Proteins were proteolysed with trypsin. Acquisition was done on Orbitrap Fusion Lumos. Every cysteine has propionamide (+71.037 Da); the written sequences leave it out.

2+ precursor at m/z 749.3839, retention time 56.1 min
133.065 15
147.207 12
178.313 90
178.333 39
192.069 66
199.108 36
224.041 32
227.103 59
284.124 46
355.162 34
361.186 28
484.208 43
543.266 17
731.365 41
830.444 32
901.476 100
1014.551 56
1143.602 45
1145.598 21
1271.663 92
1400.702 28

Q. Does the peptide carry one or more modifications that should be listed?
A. No.

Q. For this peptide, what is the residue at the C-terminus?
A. R (arginine).

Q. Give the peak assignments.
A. y3 +GER (361.186); y6 +QLE (731.365); y7 +V (830.444); y8 +A (901.476); y9 +I (1014.551); y10 +E (1143.602); y12 +GA (1271.663); y13 +E (1400.702); b2 +PE (227.103); b3 +G (284.124); b4 +A (355.162); b5 +E (484.208); a2 (199.108)

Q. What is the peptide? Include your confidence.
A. PEGAEIAVQLEGER - 0.99

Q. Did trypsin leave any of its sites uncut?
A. No missed sites.

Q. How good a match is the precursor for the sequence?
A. Against the calculated m/z of 749.3808, the error is +4.1 ppm.

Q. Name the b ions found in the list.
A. b2, b3, b4 and b5.

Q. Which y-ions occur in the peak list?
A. y3, y6, y7, y8, y9, y10, y12 and y13.